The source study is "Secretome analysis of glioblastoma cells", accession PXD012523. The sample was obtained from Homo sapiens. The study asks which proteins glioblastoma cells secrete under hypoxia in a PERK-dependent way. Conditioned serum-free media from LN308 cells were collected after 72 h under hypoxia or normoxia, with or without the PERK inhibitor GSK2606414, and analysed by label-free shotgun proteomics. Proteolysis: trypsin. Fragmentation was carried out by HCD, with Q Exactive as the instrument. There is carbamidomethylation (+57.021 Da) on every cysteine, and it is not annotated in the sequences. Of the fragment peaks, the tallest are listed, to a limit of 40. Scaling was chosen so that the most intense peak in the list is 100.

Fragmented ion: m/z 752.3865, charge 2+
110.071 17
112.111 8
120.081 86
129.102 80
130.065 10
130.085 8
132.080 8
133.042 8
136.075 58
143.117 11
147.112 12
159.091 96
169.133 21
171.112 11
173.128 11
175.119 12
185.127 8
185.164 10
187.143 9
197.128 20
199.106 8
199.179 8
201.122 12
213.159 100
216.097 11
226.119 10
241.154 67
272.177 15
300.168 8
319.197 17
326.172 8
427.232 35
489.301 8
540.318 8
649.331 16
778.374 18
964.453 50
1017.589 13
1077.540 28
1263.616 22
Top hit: (+26.02)-TLWIWECGITAK
Confidence: fair
Lower-ranked matches: none
Observed mass: 1502.758 Da
Fragment annotation:
- 129.10: y1-H2O
- 130.09: y1-NH3
- 133.04: Imm-C(cam)
- 143.12: internal GI-CO
- 147.11: y1
- 159.09: Imm-W
- 171.11: internal GI
- 201.12: y2-NH3
- 213.16: a2
- 241.15: b2
- 272.18: internal LW-CO
- 300.17: internal LW
- 319.20: y3
- 427.23: b3
- 489.30: y5
- 540.32: b4
- 649.33: y6
- 778.37: y7
- 964.45: y8
- 1077.54: y9
- 1263.62: y10